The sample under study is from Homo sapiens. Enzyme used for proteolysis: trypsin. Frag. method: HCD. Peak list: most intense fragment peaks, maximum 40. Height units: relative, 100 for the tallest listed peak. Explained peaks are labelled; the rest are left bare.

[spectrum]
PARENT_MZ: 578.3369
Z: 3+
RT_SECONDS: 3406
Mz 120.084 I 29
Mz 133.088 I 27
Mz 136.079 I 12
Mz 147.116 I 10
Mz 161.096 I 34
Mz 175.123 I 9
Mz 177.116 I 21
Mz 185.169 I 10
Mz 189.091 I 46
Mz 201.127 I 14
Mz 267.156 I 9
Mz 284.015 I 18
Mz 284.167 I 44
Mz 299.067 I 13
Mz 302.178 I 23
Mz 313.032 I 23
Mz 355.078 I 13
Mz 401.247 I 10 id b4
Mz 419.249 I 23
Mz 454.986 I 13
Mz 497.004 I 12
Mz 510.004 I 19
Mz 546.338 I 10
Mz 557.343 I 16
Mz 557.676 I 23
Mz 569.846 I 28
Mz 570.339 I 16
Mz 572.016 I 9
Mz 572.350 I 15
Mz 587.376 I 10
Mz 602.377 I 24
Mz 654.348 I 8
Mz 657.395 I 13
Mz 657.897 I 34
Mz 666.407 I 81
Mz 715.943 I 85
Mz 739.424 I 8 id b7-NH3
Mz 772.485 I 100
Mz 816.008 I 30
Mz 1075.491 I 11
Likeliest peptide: TSLVQ[Deamidated]LLAHLTGHTLK (confidence 0.35); alternatively TSLVQLLAHLTGHTLK picked at isotope +1 (confidence 0.25)
Deamidation and a 13C precursor both add about 1 Da.
Observed mass: 1731.989 Da